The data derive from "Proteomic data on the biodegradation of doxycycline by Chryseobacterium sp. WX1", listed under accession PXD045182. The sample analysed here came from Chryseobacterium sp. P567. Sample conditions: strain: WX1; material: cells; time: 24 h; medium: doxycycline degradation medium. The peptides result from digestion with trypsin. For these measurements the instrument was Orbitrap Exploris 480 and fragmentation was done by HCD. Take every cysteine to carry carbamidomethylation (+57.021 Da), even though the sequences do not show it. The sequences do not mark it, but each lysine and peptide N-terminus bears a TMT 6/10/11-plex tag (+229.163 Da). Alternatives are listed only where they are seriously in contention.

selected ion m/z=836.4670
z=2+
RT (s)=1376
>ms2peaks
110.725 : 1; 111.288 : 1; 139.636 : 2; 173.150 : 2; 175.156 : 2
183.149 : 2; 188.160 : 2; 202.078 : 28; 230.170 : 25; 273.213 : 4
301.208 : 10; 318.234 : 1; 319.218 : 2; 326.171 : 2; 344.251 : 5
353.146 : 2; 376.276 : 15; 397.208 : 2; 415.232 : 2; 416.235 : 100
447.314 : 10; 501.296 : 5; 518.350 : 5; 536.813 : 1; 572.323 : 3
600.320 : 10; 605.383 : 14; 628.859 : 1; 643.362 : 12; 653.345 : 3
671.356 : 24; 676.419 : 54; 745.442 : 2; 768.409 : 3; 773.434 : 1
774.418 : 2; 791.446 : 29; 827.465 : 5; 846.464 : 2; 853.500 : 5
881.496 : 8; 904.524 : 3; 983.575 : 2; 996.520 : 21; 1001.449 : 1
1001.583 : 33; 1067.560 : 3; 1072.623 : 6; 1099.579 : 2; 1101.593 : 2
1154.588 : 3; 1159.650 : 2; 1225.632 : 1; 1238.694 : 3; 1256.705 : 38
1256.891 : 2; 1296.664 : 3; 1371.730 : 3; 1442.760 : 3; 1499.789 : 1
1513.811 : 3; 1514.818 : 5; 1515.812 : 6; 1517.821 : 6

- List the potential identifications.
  {"ADPSAPIN[Deamidated]ASAAK": "99%"}

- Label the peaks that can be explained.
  {"y1 +K": 376.276, "y2 +A": 447.314, "y3 +A": 518.350, "y4 +S": 605.383, "y5 +A": 676.419, "y6 +N[Deamidated]": 791.446, "y7 +I": 904.524, "y8 +P": 1001.583, "y8 2+": 501.296, "y9 +A": 1072.623, "y9 2+": 536.813, "y10 +S": 1159.650, "y11 +P": 1256.705, "y11 2+": 628.859, "y12 +D": 1371.730, "b1 +A": 301.208, "b2 +D": 416.235, "b4 +PS": 600.320, "b5 +A": 671.356, "b6 +P": 768.409, "b7 +I": 881.496, "b8 +N[Deamidated]": 996.520, "b9 +A": 1067.560, "b10 +S": 1154.588, "b11 +A": 1225.632, "b12 +A": 1296.664, "y6-H2O": 773.434, "y6-NH3": 774.418, "y8-H2O": 983.575, "y11-H2O": 1238.694, "b5-H2O": 653.345, "a1": 273.213, "a4": 572.323, "a5": 643.362, "a7": 853.500, "precursor-H2O 2+": 827.465, "internal-PIN[Deamidated]": 326.171, "internal-APIN[Deamidated]": 397.208, "tag ion": 230.170}

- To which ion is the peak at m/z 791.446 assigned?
  m/z 791.446 is y6: the last 6 residues (NASAAK), charge 1+.

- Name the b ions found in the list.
  b1, b2, b4, b5, b6, b7, b8, b9, b10, b11 and b12.